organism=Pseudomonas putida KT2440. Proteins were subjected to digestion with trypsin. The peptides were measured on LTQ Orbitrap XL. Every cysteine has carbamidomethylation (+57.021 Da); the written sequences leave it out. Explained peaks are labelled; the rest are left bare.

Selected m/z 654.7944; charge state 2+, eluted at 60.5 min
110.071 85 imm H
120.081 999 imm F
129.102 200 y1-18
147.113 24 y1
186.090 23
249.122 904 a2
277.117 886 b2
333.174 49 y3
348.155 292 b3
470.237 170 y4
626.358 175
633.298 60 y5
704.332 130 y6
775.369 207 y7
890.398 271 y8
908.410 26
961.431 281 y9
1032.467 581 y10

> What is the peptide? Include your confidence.
FEAADAAYHADK 0.99

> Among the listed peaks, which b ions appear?
b2 and b3.